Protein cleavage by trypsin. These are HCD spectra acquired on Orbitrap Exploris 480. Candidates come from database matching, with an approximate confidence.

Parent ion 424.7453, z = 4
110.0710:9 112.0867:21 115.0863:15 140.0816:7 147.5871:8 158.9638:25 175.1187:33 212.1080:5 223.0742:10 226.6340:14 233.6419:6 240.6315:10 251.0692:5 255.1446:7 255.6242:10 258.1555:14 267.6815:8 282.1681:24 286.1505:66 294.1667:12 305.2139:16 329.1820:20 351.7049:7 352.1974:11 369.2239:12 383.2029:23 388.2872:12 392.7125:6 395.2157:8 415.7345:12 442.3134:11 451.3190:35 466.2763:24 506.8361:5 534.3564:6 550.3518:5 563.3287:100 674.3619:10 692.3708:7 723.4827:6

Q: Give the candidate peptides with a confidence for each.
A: RHESSSEK(tmtpro)K(tmtpro), 0.99

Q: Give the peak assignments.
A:
110.07,imm(H)
112.09,imm(R-17)
147.59,b2^2
212.11,b3^2
255.62,b4^2
294.17,b2
305.21,cleaved tag
395.22,a3
442.31,y2^2
451.32,y1
506.84,y3^2
550.35,y4^2

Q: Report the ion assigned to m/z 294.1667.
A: m/z: 294.1667 | Ion: b2 | Description: the first 2 residues (RH), charge 1+

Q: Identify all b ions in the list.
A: b2, b3 and b4.

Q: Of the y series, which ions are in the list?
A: y1, y2, y3 and y4.

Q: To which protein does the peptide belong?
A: Filaggrin (FLG, P20930), residues 151 to 159.